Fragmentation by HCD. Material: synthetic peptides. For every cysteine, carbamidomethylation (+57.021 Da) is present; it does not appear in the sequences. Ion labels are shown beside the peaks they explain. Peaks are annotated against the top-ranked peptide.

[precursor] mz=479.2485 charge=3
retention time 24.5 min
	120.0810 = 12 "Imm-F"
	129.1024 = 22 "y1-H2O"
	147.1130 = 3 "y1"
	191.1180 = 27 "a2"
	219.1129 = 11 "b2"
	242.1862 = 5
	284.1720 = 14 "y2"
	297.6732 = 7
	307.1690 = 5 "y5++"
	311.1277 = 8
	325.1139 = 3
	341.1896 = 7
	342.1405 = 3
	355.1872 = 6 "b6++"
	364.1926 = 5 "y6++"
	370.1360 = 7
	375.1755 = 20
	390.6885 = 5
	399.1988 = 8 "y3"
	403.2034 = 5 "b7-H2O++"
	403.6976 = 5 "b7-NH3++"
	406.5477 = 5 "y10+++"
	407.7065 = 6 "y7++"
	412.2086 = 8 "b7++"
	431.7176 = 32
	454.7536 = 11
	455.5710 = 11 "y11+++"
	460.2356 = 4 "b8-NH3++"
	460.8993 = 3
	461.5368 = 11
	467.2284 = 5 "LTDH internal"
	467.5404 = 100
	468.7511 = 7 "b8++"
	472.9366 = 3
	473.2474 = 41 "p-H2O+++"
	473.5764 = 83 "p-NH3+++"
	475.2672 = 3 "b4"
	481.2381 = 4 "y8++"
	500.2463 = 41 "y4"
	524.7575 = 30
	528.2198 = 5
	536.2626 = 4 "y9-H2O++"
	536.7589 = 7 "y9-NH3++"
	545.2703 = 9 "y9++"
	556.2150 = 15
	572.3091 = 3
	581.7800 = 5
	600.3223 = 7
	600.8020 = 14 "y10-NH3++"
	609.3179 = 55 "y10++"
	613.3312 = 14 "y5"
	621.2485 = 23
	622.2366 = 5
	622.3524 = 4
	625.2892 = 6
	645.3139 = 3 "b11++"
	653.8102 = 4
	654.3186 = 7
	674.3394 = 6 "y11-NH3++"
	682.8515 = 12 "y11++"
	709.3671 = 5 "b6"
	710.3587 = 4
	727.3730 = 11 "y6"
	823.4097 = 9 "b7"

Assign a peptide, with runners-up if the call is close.
AFKQFSNLTDHK [99%]